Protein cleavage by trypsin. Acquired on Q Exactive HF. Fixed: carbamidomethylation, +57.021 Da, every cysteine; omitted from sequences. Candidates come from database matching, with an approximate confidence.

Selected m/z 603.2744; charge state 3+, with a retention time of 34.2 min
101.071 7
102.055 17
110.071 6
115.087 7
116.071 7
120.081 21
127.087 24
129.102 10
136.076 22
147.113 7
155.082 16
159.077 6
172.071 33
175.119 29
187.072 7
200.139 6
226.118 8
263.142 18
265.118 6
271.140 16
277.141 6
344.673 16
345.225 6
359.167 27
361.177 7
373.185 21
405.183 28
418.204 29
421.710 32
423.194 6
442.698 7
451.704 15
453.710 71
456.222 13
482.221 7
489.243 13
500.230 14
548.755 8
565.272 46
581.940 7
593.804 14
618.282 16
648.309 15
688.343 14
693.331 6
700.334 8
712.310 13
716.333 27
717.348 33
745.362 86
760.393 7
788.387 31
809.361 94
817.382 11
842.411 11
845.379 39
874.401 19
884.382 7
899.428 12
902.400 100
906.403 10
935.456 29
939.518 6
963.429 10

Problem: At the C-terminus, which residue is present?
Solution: R = arginine.

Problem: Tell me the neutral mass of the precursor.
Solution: M = (m/z − 1.00728) × 3 = 1806.801 Da.

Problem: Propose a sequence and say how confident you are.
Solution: SDRPPYEGPPM(+15.99)FGGER
Probability: 99%

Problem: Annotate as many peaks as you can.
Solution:
| m/z | ion |
|---|---|
| 902.400 | b8 |
| 809.361 | y7 |
| 745.362 | y7-CH4SO |
| 453.710 | y8²⁺ |
| 565.272 | y5 |
| 845.379 | b7 |
| 421.710 | y8-CH4SO²⁺ |
| 418.204 | y4 |
| 175.119 | y1 |
| 405.183 | y7²⁺ |
| 716.333 | b6 |
| 359.167 | b3 |
| 127.087 | internal GP-CO |
| 136.076 | Y immonium |
| 120.081 | F immonium |
| 373.185 | y7-CH4SO²⁺ |
| 874.401 | a8 |
| 102.055 | E immonium |
| 155.082 | internal GP |
| 648.309 | y6-CH4SO |
| 451.704 | b8²⁺ |
| 500.230 | b9²⁺ |
| 688.343 | a6 |
| 712.310 | y6 |
| 456.222 | b4 |
| 817.382 | a7 |
| 842.411 | y8-CH4SO |
| 963.429 | y9 |
| 906.403 | y8 |
| 548.755 | b10²⁺ |
| 884.382 | b8-H2O |
| 187.072 | internal EG |
| 581.940 | precursor-CH4SO³⁺ |
| 482.221 | y9²⁺ |
| 442.698 | b8-H2O²⁺ |
| 423.194 | b7²⁺ |
| 159.077 | internal EG-CO |
| 277.141 | b5²⁺ |

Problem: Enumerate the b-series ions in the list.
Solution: b3, b4, b5, b6, b7, b8, b9 and b10.